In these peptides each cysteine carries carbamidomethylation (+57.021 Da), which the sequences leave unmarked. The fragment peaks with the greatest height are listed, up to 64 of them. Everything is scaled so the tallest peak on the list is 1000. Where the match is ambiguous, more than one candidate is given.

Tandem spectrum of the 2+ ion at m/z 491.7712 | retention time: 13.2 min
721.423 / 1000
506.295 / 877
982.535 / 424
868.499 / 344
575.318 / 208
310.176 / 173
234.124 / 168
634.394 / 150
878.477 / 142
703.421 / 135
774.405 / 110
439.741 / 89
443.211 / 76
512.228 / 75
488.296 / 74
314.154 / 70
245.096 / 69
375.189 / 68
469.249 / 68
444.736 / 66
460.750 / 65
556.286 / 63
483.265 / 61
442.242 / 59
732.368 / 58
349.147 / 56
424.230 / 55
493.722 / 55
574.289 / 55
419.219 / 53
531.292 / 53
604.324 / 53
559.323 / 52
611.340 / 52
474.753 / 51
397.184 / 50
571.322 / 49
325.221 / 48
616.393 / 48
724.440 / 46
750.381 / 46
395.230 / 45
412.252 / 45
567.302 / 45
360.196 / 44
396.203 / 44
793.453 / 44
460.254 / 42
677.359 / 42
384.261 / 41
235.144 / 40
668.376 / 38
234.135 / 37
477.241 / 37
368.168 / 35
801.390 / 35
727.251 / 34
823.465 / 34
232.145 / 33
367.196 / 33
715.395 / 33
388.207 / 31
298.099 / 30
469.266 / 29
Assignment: NFSKPVYK
Chance of being right: 99%
Other possibilities: none
Monoisotopic mass: 981.5284 Da
Error: -0.5 ppm
Backbone bonds with an ion: 6 of 7
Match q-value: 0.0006
Residues whose order the peaks leave open: Y7-K8
Identified fragments: y2+ = 310.18 | y4+ = 506.30 | y5+ = 634.39 | y6+ = 721.42 | y7+ = 868.50 | b3+ = 349.15 | b4+ = 477.24 | b5+ = 574.29 | y6-H2O+ = 703.42 | b2-NH3+ = 245.10 | b5-H2O+ = 556.29 | a2+ = 234.12 | precursor-NH3++ = 483.27 | precursor+ = 982.54 | internal-KPV = 325.22 | internal-SKPV = 412.25 | internal-FSKP = 460.25

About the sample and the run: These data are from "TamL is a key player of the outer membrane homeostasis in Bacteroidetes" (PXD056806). organism=Flavobacterium johnsoniae. Digest: trypsin. Analysis was carried out on timsTOF Pro.